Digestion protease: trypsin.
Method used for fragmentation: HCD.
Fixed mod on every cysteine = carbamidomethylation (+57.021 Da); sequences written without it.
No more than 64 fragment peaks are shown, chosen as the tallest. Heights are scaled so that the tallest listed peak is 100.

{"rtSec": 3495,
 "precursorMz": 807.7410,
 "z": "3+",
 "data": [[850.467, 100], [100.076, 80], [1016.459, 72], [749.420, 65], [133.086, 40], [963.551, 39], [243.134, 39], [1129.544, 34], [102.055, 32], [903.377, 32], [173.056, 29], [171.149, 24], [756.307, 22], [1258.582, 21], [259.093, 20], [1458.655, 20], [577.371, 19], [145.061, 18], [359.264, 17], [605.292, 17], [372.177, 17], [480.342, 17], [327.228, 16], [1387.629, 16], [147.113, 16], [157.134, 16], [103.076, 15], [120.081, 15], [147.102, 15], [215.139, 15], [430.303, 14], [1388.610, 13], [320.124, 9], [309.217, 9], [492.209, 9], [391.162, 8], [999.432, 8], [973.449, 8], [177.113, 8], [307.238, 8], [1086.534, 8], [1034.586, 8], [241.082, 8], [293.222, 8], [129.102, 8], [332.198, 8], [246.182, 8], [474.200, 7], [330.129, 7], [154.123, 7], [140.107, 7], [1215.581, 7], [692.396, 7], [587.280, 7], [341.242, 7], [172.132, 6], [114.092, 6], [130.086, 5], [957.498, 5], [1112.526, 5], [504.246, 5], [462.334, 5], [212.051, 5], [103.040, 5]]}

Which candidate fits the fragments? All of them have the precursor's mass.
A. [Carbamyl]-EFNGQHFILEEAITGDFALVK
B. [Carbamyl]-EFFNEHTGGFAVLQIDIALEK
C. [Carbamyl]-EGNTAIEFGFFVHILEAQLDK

[Carbamyl]-EFNGQHFILEEAITGDFALVK (A).

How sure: 0.90
Assigned peaks:
immonium E 102.06
immonium F 120.08
y1-H2O 129.10
y1-NH3 130.09
a1 145.06
y1 147.11
b1 173.06
internal IT 215.14
internal EE-H2O 241.08
internal LE 243.13
y2 246.18
internal EE 259.09
b2 320.12
internal EEA 330.13
internal FAL 332.20
y3 359.26
internal LEE 372.18
internal GDFA 391.16
y4 430.30
y5 577.37
y6 692.40
y7 749.42
b6 756.31
y8 850.47
b7 903.38
y17-NH3++ 957.50
y9 963.55
b8-NH3 999.43
b8 1016.46
y10 1034.59
b9-NH3 1112.53
b9 1129.54
b10 1258.58
b11 1387.63
b12 1458.66